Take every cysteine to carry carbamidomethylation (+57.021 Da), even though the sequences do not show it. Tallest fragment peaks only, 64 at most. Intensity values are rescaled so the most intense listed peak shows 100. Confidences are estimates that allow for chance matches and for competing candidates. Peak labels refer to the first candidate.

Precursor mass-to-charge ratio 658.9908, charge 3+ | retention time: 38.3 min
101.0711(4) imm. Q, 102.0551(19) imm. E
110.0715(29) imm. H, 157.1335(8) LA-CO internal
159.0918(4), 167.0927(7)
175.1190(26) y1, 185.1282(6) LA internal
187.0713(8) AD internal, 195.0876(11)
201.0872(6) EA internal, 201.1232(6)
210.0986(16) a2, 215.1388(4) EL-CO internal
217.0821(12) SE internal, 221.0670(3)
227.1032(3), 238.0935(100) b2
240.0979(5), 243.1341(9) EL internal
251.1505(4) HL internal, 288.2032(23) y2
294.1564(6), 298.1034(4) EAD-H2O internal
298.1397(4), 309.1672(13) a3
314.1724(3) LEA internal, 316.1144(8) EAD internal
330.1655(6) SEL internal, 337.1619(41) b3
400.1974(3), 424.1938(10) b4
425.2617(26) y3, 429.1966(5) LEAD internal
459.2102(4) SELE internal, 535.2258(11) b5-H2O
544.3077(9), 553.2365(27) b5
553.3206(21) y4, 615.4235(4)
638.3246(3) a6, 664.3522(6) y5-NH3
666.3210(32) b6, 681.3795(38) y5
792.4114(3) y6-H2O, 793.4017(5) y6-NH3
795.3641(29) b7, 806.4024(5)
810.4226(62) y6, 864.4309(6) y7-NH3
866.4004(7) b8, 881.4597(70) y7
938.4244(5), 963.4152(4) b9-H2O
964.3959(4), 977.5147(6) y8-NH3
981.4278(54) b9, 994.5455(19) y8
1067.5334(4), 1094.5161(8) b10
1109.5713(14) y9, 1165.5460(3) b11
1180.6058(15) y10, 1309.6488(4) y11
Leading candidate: [+43.0058]-GHVSELEADLAEQQHLR
Confidence: 0.99
Other possibilities: nothing close
Modifications: carbamylation on the N-terminus
Monoisotopic mass: 1973.9555 Da
Error: -2.5 ppm
Bond coverage: 15 of 16
Organism: Homo sapiens
Neutral mass: 1973.951 Da

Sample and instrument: In terms of species, the sample is from Homo sapiens. Recorded for this sample: clinical group: histologically normal; time: adult; material: monocytes; extract: basic reversed-phase peptide fractionation; method: basic reversed-phase fractionation, LTQ Orbitrap Velos; fraction: 24. Digestion: trypsin. Fragmentation mode: HCD.